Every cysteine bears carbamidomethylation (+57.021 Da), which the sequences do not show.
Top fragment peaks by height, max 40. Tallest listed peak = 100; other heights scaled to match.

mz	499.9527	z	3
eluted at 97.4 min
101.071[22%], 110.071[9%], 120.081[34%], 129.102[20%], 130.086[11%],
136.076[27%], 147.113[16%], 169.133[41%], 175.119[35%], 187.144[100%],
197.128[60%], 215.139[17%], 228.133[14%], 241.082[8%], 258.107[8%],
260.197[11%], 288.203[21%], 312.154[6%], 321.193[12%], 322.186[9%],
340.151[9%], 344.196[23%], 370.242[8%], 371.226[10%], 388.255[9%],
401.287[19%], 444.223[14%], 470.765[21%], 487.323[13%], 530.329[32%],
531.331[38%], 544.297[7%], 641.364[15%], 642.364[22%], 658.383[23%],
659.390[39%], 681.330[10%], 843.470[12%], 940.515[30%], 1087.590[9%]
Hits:
#1 TLPVFPGGNQVQIK - 0.99
Elemental formula: C69H112N18O19 | Calculated monoisotopic mass: 1496.8351 Da | Explained intensity: 56% | Backbone bonds with an ion: 8 of 13 | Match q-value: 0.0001 | Measured neutral mass: 1496.836 Da
Interpreted peaks: {"101.071": "imm(Q)", "120.081": "imm(F)", "129.102": "y1-18", "130.086": "y1-17", "147.113": "y1", "187.144": "a2", "197.128": "b2-18", "215.139": "b2", "228.133": "internal QV", "260.197": "y2", "344.196": "internal PVF", "370.242": "y3-18", "371.226": "y3-17", "388.255": "y3", "470.765": "y9^2+", "487.323": "y4", "544.297": "y10^2+", "642.364": "y12^2+", "843.470": "y8", "940.515": "y9", "1087.590": "y10"}

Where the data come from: Organism: Mus musculus. Recorded for this sample: genotype: wild type; material: intestine; extract: integral membrane fraction (carbonate-extracted); time: adult. Proteolytic enzyme: trypsin.